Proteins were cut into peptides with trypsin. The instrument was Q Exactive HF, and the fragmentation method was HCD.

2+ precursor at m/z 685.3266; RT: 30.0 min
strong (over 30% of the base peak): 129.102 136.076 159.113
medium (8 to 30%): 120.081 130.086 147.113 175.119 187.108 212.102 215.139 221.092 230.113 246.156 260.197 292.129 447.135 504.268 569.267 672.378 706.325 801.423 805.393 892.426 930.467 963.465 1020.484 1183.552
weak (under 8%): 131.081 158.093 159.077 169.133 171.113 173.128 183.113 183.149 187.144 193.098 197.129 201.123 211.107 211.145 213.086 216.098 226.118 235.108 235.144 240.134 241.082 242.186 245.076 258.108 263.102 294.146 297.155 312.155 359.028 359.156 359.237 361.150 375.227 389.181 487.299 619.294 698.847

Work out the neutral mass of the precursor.
1368.639 Da = 2 × (m/z − 1.00728).

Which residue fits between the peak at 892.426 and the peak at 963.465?
The observed gap, 71.039, agrees with the residue mass of alanine (A), 71.037.

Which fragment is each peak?
* 147.113 = y1
* 260.197 = y2
* 375.227 = y3
* 504.268 = y4
* 619.294 = y5
* 706.325 = y6
* 805.393 = y7
* 892.426 = y8
* 963.465 = y9
* 1020.484 = y10
* 1183.552 = y11
* 187.108 = b2
* 129.102 = y1-H2O
* 130.086 = y1-NH3
* 242.186 = y2-H2O
* 389.181 = b4-H2O
* 159.113 = a2
* 131.081 = int AS-CO
* 159.077 = int AS
* 193.098 = int YG-CO
* 216.098 = int GAS
* 221.092 = int YG
* 245.076 = int DE
* 292.129 = int YGA
* 447.135 = int SDED
* 136.076 = imm(Y)

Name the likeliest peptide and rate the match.
1) SVYGASVSDEDLK	99%

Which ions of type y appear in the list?
y1, y2, y3, y4, y5, y6, y7, y8, y9, y10 and y11.